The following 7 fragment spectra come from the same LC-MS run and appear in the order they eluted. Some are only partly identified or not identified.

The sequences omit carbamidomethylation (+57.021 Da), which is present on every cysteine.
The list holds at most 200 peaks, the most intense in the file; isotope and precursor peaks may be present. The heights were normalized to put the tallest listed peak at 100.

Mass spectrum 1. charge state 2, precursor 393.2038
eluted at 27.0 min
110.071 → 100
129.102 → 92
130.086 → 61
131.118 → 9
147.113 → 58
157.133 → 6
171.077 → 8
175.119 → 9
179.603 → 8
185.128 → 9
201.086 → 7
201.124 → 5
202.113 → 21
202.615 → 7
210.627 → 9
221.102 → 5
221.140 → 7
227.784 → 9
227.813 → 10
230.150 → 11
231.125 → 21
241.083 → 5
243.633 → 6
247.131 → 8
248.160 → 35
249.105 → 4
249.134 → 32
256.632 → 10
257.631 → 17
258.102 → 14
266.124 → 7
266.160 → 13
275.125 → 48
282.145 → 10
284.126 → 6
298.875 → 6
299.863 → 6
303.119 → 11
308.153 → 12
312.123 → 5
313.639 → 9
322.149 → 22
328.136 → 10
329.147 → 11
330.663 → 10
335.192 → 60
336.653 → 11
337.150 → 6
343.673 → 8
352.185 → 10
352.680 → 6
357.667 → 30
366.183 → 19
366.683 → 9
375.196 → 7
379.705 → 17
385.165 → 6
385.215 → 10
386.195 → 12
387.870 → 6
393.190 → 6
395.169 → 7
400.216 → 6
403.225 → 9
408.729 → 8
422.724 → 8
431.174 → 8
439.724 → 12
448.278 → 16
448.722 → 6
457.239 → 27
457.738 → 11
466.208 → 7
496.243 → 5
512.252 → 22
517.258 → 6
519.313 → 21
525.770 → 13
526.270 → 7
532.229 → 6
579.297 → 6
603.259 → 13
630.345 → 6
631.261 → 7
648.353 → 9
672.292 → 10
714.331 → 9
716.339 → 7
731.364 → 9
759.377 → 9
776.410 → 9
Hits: not identified
Part of the spectrum fits: KHHQEALSTK (3+, m/z 393.55): y_1 147.11, y_2 248.16, b_2 266.16, y_3 335.19, y_4 448.28, y_5 519.31, y_6 648.35, y_7 776.41

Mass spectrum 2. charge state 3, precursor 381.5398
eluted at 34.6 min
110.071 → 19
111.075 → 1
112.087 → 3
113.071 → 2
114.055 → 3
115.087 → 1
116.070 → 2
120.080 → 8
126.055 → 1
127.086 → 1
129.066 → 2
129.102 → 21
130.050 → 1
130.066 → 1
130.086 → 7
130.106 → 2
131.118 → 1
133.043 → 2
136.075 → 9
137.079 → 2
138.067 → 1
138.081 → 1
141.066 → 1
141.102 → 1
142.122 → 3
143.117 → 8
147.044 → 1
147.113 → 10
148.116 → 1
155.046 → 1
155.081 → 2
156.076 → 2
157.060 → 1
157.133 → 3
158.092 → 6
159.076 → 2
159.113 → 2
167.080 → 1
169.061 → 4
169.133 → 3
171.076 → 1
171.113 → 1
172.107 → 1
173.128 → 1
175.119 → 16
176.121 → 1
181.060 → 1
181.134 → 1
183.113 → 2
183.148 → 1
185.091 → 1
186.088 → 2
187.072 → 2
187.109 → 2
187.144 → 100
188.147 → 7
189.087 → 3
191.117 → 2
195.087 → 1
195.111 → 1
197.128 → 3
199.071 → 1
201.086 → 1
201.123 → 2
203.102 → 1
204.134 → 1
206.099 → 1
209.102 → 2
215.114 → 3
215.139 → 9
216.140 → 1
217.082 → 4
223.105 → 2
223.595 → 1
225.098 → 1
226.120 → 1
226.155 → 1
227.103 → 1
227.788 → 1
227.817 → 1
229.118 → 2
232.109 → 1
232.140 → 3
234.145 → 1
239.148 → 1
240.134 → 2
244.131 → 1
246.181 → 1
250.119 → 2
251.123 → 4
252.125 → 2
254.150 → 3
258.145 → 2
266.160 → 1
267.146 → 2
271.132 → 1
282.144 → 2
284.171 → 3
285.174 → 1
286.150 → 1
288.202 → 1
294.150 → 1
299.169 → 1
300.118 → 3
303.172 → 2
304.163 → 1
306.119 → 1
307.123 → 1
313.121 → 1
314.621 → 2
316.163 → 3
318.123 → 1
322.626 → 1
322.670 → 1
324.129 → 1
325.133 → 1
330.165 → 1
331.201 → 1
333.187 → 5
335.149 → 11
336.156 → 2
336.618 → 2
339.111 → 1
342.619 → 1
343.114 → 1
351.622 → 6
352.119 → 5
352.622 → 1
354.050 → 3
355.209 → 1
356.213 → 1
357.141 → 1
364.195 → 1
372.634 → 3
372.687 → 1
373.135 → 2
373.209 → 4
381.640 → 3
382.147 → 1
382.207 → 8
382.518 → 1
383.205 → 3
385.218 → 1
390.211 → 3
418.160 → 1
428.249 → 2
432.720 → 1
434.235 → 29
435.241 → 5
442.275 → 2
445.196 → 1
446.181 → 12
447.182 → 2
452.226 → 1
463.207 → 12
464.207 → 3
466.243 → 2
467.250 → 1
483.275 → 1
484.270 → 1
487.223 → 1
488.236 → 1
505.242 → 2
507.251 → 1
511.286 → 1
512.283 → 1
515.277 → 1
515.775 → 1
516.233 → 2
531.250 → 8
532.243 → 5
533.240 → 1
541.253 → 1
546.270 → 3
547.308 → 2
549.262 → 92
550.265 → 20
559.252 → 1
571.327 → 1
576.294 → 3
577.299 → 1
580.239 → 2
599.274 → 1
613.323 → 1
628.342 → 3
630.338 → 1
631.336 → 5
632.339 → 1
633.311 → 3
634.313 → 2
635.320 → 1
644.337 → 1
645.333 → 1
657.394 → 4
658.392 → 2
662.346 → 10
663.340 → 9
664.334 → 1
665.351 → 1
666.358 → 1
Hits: none found

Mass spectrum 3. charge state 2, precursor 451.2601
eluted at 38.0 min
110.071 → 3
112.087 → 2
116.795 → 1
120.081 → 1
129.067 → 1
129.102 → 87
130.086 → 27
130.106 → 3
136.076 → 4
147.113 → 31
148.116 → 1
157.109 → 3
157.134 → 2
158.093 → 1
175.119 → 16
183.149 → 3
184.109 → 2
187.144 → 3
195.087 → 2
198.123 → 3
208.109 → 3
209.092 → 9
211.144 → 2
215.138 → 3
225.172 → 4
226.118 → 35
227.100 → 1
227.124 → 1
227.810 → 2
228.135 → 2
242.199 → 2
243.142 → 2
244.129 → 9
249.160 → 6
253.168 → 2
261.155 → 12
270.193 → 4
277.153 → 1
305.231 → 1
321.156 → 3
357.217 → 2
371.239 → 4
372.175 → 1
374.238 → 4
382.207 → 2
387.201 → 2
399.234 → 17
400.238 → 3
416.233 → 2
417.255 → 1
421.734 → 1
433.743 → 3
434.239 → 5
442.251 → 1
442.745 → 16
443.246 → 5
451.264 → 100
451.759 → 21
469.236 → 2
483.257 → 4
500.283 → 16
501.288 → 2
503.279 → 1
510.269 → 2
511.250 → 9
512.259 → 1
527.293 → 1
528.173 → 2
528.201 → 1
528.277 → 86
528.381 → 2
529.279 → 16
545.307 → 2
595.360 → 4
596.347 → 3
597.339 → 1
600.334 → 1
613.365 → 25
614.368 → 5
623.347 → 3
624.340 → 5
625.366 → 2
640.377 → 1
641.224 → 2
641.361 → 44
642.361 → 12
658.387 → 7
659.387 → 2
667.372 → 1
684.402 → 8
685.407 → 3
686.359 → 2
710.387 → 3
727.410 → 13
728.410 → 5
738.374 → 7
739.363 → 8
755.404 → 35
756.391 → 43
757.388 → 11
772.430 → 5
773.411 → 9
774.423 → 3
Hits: {"RIEELNK": "85%"}
Error: +3.1 ppm; Bonds covered: 5 of 6; Order taken from the database: R1-I2
Ion assignments:
ion	m/z
y_1-18	129.10
b_4	528.28
b_5	641.36
b_6	755.40
y_1	147.11
y_1-17	130.09
a_5	613.37
b_3	399.23
precursor-17^2+	442.75
a_4	500.28
b_4 isotope	529.28
a_6	727.41
y_2	261.16
b_5 isotope	642.36
y_2-17	244.13
b_4-17	511.25
b_6-17	738.37
precursor-17^2+ isotope	443.25
a_6 isotope	728.41
a_5 isotope	614.37
b_5-17	624.34
a_3	371.24
b_2	270.19
y_3	374.24
b_3 isotope	400.24
y_1-18 isotope	130.11
b_5-18	623.35
Imm-R-17	112.09
a_4 isotope	501.29
a_2	242.20
y_4-18^2+	243.14
b_3-17	382.21
internal LN	228.14
b_2-17	253.17
b_4-18	510.27
y_4	503.28
internal IEE	372.18
y_1 isotope	148.12
precursor-18^2+	442.25

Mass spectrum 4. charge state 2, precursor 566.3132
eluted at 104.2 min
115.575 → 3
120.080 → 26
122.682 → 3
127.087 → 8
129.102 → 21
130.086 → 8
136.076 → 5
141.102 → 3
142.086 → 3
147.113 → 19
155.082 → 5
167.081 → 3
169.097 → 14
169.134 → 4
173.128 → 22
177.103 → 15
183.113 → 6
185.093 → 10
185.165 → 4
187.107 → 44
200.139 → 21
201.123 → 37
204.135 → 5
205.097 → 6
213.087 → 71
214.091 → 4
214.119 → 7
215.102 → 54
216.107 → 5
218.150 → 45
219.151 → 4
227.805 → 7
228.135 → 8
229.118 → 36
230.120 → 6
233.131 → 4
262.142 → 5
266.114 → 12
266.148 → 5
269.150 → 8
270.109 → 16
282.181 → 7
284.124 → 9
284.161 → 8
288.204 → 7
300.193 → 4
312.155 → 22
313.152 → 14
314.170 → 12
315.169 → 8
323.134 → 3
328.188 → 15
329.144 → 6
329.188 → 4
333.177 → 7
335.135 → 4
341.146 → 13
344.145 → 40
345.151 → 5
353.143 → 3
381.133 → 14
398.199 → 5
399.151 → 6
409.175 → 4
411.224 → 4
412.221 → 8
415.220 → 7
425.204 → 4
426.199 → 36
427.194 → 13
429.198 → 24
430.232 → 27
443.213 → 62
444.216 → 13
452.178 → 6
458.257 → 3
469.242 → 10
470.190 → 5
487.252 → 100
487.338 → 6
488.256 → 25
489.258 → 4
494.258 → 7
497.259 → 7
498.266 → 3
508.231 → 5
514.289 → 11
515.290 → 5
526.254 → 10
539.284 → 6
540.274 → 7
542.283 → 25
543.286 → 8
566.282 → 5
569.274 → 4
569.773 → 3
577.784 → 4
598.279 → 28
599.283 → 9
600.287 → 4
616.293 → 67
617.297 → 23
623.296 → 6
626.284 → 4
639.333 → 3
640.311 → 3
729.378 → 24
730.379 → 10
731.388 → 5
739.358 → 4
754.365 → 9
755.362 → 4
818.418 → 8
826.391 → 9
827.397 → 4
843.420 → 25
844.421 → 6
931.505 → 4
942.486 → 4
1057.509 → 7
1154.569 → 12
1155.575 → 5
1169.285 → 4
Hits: no reliable match

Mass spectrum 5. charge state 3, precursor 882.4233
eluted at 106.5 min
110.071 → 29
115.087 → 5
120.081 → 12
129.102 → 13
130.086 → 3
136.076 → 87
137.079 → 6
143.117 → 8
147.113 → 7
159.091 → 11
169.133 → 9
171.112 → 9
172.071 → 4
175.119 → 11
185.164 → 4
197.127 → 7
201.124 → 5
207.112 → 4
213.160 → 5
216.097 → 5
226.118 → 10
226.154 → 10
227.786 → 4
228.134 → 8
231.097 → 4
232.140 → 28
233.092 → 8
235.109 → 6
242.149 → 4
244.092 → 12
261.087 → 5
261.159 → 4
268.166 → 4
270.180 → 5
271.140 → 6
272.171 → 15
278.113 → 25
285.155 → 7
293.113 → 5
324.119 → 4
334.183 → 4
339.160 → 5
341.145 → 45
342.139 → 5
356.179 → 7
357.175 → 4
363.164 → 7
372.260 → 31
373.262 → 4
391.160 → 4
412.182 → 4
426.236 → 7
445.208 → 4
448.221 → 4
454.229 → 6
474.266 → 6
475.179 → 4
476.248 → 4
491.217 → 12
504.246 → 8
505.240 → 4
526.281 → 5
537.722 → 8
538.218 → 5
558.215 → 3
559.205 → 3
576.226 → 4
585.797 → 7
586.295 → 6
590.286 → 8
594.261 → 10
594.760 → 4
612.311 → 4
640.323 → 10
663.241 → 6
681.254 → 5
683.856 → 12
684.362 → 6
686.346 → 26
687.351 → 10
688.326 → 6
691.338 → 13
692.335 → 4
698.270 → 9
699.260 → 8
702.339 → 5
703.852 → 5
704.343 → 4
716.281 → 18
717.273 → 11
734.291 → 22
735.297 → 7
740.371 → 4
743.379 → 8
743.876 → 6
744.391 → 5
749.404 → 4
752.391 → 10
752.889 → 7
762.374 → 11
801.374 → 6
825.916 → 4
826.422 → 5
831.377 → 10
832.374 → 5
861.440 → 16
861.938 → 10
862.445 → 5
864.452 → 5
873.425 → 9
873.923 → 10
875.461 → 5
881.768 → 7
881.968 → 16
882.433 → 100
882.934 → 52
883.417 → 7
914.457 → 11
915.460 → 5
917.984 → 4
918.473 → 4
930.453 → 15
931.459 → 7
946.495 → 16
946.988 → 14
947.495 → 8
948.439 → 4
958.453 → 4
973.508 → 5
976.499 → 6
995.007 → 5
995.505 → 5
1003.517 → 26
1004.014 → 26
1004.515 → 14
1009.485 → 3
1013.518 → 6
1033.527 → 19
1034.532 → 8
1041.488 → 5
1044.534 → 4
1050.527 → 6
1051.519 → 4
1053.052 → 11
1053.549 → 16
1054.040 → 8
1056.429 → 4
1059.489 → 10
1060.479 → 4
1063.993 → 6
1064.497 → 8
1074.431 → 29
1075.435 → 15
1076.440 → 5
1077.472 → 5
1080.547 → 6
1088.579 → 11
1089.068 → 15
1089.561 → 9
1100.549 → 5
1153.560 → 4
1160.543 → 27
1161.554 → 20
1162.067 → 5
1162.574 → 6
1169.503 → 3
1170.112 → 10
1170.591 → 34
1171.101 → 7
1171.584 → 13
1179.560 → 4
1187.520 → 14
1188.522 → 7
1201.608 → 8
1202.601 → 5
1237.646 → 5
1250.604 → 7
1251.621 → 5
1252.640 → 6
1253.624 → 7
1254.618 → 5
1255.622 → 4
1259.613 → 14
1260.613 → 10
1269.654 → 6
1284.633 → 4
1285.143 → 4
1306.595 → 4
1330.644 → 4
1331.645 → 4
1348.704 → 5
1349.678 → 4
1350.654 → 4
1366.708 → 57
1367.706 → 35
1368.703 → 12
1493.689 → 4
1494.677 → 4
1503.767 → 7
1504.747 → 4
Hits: no reliable match

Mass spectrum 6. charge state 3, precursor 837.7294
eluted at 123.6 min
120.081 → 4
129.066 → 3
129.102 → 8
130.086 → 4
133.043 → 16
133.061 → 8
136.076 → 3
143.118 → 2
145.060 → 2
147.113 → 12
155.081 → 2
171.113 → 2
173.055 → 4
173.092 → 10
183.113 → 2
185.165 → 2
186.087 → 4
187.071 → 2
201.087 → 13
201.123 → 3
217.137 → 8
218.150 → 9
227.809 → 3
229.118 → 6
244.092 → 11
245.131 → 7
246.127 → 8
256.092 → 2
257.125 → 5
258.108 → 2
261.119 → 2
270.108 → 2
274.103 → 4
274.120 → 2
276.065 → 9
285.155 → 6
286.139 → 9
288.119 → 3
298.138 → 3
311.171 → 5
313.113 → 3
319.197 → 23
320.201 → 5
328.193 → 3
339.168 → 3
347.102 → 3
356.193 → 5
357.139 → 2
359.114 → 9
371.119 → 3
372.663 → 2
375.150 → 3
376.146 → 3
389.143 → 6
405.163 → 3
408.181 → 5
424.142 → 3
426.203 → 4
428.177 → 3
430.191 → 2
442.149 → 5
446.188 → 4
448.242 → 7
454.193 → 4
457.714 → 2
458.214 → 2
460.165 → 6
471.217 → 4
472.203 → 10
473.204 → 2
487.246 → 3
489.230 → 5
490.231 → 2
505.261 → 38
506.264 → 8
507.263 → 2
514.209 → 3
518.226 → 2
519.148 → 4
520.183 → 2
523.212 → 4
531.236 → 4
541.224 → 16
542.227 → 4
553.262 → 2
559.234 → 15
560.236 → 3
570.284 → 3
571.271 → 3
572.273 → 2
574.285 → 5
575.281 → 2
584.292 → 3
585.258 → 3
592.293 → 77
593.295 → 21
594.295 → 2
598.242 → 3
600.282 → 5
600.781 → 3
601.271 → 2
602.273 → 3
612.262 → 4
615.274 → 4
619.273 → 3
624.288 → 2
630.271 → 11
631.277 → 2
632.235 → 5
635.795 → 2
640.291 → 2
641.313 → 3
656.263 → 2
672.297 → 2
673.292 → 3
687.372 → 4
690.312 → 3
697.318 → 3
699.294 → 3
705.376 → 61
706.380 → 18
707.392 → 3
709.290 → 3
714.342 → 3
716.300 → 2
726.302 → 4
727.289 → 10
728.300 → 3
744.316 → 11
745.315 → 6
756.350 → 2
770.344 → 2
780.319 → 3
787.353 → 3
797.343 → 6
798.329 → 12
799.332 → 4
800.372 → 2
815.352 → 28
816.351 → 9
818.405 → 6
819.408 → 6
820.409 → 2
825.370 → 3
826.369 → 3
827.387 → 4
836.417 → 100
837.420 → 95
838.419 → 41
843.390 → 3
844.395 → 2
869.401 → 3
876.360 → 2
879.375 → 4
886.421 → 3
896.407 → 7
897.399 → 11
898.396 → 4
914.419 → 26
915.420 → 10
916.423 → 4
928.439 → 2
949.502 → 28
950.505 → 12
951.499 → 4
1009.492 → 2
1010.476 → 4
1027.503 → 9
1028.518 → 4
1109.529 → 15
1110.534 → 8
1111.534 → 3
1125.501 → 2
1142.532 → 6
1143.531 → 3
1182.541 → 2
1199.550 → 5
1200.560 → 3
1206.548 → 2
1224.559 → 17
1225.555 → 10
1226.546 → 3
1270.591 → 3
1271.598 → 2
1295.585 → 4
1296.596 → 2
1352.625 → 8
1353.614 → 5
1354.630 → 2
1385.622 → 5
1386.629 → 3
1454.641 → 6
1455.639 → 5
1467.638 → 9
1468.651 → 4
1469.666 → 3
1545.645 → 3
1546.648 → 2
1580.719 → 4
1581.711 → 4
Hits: unidentified
Part of the spectrum fits: AEGSDVANAVLDGADCIM(+15.99)LSGETAK (3+, m/z 837.39): y_1 147.11, b_2 201.09, y_2 218.15, b_3 258.11, y_3 319.20, y_4 448.24, b_5 460.17, y_5 505.26, b_6 559.23, y_6 592.29, b_7 630.27, y_7 705.38, b_8 744.32, b_9 815.35, b_10 914.42, b_11 1027.50, b_12 1142.53, b_13 1199.55, b_14 1270.59, b_15 1385.62, b_16 1545.65

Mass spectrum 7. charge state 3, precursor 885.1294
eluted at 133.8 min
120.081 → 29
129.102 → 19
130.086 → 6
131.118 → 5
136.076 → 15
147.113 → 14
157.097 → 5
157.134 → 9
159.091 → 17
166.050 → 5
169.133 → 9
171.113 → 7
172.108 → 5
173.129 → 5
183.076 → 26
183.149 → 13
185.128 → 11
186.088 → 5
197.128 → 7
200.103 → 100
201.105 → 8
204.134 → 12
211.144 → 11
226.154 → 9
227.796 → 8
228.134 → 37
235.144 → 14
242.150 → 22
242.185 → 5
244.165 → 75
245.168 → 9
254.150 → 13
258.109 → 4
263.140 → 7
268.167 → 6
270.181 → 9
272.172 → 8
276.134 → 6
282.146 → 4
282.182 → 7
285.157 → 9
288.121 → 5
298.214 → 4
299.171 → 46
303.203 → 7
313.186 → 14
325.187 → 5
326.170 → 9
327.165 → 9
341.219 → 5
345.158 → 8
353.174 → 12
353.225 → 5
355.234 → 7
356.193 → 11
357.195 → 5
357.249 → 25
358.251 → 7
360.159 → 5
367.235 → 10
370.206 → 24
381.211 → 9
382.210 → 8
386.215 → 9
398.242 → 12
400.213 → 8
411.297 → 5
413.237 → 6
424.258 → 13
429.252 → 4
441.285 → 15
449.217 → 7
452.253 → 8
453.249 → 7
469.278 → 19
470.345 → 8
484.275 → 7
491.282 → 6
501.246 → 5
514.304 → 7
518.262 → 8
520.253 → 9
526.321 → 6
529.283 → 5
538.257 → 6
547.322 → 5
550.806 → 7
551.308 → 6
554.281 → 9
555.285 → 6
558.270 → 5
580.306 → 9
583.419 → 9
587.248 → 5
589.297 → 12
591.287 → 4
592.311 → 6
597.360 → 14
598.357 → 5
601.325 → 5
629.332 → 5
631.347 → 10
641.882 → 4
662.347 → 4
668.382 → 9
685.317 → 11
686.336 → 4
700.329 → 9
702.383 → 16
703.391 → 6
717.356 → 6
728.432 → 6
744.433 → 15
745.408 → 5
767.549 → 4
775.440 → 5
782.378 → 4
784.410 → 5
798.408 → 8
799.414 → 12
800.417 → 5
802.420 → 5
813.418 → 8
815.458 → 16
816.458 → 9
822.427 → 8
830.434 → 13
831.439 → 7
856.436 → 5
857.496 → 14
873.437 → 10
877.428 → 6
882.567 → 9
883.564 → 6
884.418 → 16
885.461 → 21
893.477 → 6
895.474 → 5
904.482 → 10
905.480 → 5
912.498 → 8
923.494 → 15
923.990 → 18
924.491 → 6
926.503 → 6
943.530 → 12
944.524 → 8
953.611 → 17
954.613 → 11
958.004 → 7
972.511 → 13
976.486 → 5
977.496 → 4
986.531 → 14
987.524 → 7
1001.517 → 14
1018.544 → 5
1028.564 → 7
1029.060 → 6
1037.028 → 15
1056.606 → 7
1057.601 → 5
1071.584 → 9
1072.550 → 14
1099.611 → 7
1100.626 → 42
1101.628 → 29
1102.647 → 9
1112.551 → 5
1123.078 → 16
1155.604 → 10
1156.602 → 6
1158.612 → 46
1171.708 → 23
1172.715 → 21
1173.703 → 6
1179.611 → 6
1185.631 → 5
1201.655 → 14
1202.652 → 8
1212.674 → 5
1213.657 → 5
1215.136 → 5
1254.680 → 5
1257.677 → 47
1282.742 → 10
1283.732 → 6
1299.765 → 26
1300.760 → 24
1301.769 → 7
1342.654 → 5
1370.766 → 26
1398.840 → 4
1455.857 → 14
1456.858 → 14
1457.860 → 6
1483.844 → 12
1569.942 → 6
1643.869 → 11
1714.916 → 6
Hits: none found

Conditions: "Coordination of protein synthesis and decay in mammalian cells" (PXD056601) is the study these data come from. Sample: Mus musculus. The study asks how changes in global protein synthesis rates alter protein degradation and dilution rates in mammalian cells. It combines live-cell imaging and modelling with label-free proteomics of mouse fibroblasts (NIH/3T3) and mouse embryonic stem cells (CGR8) treated with cycloheximide or DMSO vehicle. Enzyme: trypsin. The fragmentation method was HCD, and the measurements were made on Orbitrap Exploris 480.